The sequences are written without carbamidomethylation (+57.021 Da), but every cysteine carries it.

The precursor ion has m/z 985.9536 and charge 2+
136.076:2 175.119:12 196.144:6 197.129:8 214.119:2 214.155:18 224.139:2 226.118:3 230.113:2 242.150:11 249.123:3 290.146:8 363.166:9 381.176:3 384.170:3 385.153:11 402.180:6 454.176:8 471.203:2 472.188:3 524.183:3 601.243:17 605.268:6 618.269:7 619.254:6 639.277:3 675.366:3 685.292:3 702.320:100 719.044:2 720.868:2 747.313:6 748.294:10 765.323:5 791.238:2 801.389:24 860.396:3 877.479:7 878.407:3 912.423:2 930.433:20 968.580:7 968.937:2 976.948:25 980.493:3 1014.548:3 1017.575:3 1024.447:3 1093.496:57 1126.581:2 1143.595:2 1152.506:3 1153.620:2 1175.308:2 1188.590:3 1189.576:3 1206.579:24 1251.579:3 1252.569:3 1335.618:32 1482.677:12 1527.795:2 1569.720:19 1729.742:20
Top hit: QLCSFEIYEVPWEDR, likely; else QLCSFQ[Deamidated]IYEVPWEDR, unlikely
Another sequence also explains some of the peaks.
Precursor neutral mass: 1969.893 Da
Fragment assignments, assuming the first: 136.076 -> Y immonium, 175.119 -> y(1), 197.129 -> int. VP, 214.155 -> a(2), 224.139 -> b(2)-H2O, 242.150 -> b(2), 290.146 -> y(2), 384.170 -> b(3)-H2O, 385.153 -> b(3)-NH3, 402.180 -> b(3), 471.203 -> b(4)-H2O, 472.188 -> b(4)-NH3, 524.183 -> int. CSFE, 605.268 -> y(4), 618.269 -> b(5)-H2O, 619.254 -> b(5)-NH3, 685.292 -> y(5)-NH3, 702.320 -> y(5), 747.313 -> b(6)-H2O, 748.294 -> b(6)-NH3, 765.323 -> b(6), 801.389 -> y(6), 860.396 -> b(7)-H2O, 878.407 -> b(7), 912.423 -> y(7)-H2O, 930.433 -> y(7), 976.948 -> precursor-H2O²⁺, 1024.447 -> b(8)-NH3, 1093.496 -> y(8), 1152.506 -> b(9)-H2O, 1206.579 -> y(9), 1251.579 -> b(10)-H2O, 1335.618 -> y(10), 1482.677 -> y(11), 1569.720 -> y(12), 1729.742 -> y(13)

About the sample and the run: The specimen is from Homo sapiens. Sample details: strain: A549; material: cells; treatment: TNF-alpha; extract: FLAG-TNF receptor complex pull-down, in-gel digestion; method: SILAC labelling; fraction: 8. The proteins underwent trypsin digestion. Which fragmentation method? HCD.